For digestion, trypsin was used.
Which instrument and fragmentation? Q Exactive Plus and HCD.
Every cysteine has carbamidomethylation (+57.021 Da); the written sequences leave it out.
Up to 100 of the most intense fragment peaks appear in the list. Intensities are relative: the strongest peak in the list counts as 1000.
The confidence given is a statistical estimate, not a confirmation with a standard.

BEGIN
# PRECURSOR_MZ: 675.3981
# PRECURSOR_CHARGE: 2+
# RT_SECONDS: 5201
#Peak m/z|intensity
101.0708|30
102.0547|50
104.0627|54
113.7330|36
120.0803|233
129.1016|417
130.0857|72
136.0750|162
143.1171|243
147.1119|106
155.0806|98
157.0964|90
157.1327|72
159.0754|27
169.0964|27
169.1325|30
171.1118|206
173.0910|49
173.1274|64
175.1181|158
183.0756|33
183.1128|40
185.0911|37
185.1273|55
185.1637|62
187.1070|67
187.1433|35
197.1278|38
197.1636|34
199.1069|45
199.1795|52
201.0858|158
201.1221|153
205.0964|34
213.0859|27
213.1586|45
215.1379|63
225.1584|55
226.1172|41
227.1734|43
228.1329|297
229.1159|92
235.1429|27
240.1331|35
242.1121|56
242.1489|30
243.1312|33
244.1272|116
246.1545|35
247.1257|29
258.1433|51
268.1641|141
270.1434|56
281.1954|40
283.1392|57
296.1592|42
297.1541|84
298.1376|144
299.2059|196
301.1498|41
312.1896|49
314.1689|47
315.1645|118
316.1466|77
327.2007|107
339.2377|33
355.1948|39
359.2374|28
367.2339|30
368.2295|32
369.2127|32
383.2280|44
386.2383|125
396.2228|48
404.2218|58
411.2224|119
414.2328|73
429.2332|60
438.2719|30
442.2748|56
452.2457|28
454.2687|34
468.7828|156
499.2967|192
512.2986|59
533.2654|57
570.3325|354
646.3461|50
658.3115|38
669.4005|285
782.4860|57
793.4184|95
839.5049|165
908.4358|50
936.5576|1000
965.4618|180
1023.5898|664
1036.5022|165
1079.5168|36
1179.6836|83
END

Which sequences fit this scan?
{"GIGVSPGLVAGPVAR": "99%"}

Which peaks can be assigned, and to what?
936.5576 is y10+, 1023.5898 is y11+, 129.1016 is int GV-CO, 570.3325 is y6+, 228.1329 is b3+, 669.4005 is y7+, 143.1171 is a2+, 171.1118 is b2+, 299.2059 is a4+, 499.2967 is y5+, 839.5049 is y9+, 175.1181 is y1+, 468.7828 is y10++, 268.1641 is int PGL, 386.2383 is a5+, 244.1272 is int GVS, 327.2007 is b4+, 155.0806 is int PG, 157.0964 is int GV, 1179.6836 is y13+, 414.2328 is b5+, 187.1070 is int VS, 185.1637 is int LV-CO, 512.2986 is y11++, 782.4860 is y8+, 442.2748 is y4+, 242.1121 is int SPG, 396.2228 is b5-H2O+, 213.1586 is int LV, 383.2280 is y8-NH3++, 226.1172 is int AGP, 355.1948 is int SPGL, 197.1278 is int PV, 185.0911 is int SP, 246.1545 is y2+, 438.2719 is int PGLVA, 367.2339 is int PGLV, 169.1325 is int PV-CO, 169.0964 is int VS-H2O